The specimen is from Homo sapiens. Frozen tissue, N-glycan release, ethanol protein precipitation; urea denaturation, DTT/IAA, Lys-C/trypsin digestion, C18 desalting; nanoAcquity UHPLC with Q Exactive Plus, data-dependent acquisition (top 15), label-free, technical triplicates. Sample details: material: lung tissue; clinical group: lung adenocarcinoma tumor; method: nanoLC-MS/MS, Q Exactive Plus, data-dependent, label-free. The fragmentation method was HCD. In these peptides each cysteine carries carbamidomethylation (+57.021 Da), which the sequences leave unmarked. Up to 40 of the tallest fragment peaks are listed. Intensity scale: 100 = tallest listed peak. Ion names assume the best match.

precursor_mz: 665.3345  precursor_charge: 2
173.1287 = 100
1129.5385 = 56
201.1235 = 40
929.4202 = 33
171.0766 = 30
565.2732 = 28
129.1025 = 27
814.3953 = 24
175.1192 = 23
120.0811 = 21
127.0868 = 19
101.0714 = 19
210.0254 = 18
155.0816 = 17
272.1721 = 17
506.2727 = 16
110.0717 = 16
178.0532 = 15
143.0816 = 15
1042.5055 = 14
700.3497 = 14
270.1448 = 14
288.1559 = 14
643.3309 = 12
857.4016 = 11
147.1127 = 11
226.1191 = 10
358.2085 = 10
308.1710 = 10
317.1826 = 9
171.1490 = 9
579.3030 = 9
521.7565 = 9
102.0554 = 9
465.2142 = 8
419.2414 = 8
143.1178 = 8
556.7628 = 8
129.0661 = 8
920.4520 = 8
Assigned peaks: 110.0717 imm H, 120.0811 imm F, 173.1287 a2, 175.1192 y1, 201.1235 b2, 270.1448 b3-H2O, 272.1721 y2, 288.1559 b3, 419.2414 y3, 465.2142 y8++, 506.2727 y4, 521.7565 y9++, 556.7628 y10-NH3++, 565.2732 y10++, 643.3309 y5, 700.3497 y6, 814.3953 y7, 929.4202 y8, 1042.5055 y9, 1129.5385 y10
Best candidate: TVSLDNGHSFPR (confident, 99%)
Monoisotopic mass: 1328.6473 Da
Precursor error: +5.4 ppm
Cleavages seen: 10 of 11
Source protein: Sushi domain-containing protein 2 (SUSD2, Q9UGT4)
Neutral mass: 1328.654 Da